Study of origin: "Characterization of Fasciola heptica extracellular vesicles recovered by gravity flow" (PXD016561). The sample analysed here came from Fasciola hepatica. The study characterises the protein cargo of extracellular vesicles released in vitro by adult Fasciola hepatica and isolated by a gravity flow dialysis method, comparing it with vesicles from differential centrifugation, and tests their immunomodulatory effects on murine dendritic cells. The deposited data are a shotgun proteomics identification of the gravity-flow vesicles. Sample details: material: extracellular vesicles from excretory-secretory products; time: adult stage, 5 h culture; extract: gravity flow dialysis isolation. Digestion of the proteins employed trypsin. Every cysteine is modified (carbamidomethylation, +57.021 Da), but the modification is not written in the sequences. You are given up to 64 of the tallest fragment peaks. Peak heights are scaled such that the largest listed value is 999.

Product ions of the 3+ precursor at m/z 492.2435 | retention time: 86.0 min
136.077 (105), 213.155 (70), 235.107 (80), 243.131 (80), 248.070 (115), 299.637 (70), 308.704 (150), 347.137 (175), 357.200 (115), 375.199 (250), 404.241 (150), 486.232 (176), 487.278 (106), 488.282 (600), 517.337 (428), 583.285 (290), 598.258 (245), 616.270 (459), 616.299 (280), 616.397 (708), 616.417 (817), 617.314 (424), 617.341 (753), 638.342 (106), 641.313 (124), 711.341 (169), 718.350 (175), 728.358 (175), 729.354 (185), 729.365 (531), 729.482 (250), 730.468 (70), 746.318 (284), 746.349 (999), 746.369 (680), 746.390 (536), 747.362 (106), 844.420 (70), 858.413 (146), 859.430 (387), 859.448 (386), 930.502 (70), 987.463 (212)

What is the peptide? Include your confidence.
1. SCVPTAIEEIEAR [99%]

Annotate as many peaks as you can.
y6 (746.369), y4 (488.282), b7 (729.365), b6 (616.270), y5 (617.314), y7 (859.448), y3 (375.199), b6-H2O (598.258), b9 (987.463), y6-NH3 (729.354), p-H2O+++ (486.232), b3 (347.137), y6-H2O (728.358), b7-H2O (711.341), b8 (858.413), internal PTAIEE (641.313), b2 (248.070), y8 (930.502)

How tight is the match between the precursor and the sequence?
The calculated m/z equals 492.2451; accordingly, the error equals -3.2 ppm.